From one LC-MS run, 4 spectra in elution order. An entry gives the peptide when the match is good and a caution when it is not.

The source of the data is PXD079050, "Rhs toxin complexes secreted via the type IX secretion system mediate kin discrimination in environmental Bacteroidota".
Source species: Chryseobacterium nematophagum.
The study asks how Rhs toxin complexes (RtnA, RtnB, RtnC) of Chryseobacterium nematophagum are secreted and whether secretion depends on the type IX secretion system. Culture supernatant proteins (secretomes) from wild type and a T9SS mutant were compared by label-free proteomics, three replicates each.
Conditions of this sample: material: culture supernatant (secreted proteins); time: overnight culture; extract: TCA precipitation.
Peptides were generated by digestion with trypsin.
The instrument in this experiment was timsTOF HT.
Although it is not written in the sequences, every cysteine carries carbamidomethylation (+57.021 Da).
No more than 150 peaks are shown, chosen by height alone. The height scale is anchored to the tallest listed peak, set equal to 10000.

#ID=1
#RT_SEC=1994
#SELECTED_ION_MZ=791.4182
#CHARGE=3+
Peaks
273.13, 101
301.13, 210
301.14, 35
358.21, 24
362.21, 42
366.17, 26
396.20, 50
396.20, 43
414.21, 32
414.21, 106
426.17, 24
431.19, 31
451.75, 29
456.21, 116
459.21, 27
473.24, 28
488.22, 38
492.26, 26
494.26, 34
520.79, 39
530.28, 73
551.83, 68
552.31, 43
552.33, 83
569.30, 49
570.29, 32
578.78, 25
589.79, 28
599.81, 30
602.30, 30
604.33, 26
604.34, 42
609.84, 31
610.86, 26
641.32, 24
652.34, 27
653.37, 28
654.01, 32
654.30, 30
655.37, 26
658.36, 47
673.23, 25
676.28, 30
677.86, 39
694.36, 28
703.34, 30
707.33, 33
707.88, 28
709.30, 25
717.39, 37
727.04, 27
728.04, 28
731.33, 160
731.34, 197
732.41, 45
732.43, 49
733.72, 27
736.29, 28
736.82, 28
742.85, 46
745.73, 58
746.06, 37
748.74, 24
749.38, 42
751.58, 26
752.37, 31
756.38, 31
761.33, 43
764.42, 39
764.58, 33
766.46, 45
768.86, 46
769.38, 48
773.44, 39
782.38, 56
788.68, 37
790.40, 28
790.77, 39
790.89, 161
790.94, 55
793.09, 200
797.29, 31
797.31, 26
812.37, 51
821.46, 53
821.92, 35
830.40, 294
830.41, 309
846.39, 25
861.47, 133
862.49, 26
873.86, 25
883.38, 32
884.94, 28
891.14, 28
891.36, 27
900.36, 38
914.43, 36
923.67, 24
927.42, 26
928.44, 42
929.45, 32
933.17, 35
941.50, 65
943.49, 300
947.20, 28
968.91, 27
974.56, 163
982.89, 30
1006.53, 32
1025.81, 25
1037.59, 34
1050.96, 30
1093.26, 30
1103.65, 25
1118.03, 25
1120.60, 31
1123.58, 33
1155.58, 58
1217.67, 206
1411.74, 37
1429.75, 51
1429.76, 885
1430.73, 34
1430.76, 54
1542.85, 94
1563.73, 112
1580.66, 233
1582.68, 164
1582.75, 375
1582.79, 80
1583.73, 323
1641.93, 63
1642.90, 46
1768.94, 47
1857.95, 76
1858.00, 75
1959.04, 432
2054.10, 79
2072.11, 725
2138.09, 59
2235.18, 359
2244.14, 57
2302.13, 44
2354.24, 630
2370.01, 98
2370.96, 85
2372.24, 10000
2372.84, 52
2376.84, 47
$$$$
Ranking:
#1 HYITSEVLPDDKIEKIEQSK, 90%
Bonds covered: 15 of 19; Precursor neutral mass: 2371.233 Da
Peaks accounted for:
604.33: y5
732.43: y6
861.47: y7
974.56: y8
551.83: y9 2+
1217.67: y10
1429.76: y12
1542.85: y13
821.46: y14 2+
1858.00: y16
1959.04: y17
2072.11: y18
2235.18: y19
745.73: y19 3+
301.13: b2
414.21: b3
602.30: b5
731.34: b6
366.17: b6 2+
830.41: b7
943.49: b8
1155.58: b10
941.50: b16 2+
473.24: y4-H2O
1411.74: y12-H2O
2054.10: y18-H2O
396.20: b3-H2O
273.13: a2
703.34: a6
2372.24: precursor
456.21: int(PDDK)
569.30: int(PDDKI)
552.33: y9 2+ M+1
746.06: y19 3+ M+1
1430.76: y12 M+1

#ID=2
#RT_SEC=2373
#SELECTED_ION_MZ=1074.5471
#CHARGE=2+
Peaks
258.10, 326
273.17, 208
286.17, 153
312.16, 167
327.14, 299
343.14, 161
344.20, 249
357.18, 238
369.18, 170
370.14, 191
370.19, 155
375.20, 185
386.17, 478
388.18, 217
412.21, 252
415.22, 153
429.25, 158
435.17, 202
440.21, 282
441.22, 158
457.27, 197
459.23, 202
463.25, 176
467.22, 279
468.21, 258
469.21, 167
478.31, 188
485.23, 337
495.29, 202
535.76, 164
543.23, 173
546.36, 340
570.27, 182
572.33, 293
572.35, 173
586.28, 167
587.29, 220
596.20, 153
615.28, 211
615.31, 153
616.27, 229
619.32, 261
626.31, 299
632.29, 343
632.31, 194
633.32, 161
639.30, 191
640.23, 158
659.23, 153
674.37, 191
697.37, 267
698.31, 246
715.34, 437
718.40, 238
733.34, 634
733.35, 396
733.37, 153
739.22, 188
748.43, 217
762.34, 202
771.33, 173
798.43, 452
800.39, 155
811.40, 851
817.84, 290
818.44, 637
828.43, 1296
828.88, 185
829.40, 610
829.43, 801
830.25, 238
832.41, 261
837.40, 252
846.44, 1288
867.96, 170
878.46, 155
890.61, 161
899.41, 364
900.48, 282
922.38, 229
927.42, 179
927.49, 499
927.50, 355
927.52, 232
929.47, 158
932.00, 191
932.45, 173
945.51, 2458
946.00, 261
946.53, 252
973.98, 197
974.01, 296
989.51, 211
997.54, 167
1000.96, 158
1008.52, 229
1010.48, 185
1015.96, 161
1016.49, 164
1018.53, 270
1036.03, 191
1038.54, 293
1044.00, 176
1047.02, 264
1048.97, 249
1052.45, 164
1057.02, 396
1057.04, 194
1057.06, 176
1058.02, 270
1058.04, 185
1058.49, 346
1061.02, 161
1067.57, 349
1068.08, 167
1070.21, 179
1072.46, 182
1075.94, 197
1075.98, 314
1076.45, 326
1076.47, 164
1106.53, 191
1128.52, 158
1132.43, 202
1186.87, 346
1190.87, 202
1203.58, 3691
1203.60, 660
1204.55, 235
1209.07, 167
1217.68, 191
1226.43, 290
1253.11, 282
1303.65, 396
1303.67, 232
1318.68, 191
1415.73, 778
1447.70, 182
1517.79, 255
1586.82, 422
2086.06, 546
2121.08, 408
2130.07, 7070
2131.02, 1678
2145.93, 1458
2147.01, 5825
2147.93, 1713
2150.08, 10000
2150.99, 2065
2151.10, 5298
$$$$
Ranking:
#1 QEQVFTLVPDNESDLKTGK, 99%
Bonds covered: 10 of 18; Protein match: Transcription elongation factor GreA (greA, A0A3M7LEQ0); Location: 99-117; Precursor neutral mass: 2147.080 Da
Peaks accounted for:
546.36: y5
748.43: y7
1106.53: y10
1203.58: y11
1415.73: y13
258.10: b2
386.17: b3
485.23: b4
632.31: b5
733.35: b6
846.44: b7
945.51: b8
467.22: b4-H2O
468.21: b4-NH3
615.28: b5-NH3
715.34: b6-H2O
828.43: b7-H2O
829.40: b7-NH3
927.50: b8-H2O
818.44: a7
312.16: int(VPD)
357.18: int(EQV)
375.20: int(QVF)
469.21: b4-NH3 M+1
633.32: b5 M+1
829.43: b7-H2O M+1

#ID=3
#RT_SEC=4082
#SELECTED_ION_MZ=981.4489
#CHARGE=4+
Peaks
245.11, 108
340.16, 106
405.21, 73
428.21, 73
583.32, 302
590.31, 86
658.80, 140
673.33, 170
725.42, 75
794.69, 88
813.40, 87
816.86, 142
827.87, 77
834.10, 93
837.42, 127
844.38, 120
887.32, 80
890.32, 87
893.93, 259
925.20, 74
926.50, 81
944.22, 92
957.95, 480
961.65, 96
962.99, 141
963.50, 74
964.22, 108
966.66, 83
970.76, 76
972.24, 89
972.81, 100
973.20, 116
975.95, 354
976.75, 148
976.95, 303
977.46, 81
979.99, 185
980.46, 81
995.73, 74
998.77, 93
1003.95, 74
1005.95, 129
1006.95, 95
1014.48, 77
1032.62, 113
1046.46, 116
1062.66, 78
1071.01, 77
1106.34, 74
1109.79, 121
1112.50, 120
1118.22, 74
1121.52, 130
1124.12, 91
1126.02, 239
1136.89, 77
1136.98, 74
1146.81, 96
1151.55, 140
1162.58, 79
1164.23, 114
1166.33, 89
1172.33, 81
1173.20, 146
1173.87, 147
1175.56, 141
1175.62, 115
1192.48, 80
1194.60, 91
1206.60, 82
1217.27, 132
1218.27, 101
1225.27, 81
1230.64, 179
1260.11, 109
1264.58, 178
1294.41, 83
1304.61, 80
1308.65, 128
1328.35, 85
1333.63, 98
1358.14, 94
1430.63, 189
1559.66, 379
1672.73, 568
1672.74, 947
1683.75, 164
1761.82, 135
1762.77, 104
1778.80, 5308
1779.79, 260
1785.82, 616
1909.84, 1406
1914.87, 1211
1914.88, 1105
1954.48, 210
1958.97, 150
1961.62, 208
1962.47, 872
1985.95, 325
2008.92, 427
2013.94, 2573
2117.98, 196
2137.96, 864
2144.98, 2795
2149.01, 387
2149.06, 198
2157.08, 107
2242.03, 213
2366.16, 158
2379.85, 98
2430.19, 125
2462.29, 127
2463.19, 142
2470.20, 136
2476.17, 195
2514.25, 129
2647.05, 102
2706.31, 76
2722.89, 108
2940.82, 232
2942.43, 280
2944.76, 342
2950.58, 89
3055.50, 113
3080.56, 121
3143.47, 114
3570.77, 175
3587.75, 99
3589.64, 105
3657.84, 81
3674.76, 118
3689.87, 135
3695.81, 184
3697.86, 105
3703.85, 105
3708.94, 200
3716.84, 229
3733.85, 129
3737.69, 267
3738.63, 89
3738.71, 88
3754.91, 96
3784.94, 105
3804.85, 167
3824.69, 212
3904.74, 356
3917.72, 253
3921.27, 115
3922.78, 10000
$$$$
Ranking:
#1 VSGYFNEHLHMDEILEVMPPMGGFNTSYHPTNMK, 60%
#2 another sequence or form, 40%
Precursor neutral mass: 3921.766 Da
Peaks accounted for:
590.31: y5
1778.80: y16
1909.84: y17
2008.92: y18
2137.96: y19
1126.02: y20 2+
1304.61: y23 2+
1430.63: b12
1559.66: b13
1672.74: b14
1785.82: b15
1914.87: b16
957.95: b16 2+
2013.94: b17
2144.98: b18
2242.03: b19
1121.52: b19 2+
2476.17: y22-NH3
827.87: b14-H2O 2+
1112.50: b19-H2O 2+
1985.95: a17
3922.78: precursor
1779.79: y16 M+1

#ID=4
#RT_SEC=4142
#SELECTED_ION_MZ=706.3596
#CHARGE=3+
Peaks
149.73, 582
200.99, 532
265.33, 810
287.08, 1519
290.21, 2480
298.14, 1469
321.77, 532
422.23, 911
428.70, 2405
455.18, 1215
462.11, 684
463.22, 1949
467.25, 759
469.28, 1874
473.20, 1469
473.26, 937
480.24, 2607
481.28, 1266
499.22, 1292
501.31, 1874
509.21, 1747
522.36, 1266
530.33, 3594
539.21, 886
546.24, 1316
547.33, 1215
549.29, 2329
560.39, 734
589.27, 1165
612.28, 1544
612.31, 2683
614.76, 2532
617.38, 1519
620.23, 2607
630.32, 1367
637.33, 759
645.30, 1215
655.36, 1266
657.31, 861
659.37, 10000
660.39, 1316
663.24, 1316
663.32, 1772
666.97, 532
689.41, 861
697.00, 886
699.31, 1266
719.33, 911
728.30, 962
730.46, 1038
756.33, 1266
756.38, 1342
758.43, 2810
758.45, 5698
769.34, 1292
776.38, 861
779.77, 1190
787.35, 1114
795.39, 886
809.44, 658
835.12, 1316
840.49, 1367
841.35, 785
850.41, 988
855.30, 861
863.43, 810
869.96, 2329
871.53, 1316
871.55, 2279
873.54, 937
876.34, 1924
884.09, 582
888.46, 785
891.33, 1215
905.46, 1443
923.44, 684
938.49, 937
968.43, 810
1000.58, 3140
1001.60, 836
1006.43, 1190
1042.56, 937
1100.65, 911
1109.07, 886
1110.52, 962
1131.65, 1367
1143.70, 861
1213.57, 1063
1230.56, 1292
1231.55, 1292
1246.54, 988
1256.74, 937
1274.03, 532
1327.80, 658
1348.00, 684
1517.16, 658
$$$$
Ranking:
#1 VDM(+15.99)VDDAELLELVELELR, 90%
Bonds covered: 6 of 17; Protein match: Elongation factor Tu (tuf, A0A3M7TJ53); Location: 138-155; Precursor neutral mass: 2116.057 Da
Peaks accounted for:
530.33: y4
659.37: y5
758.45: y6
871.53: y7
1000.58: y8
891.33: b8
1246.54: b11
869.96: y15-NH3 2+
298.14: b3-CH4SO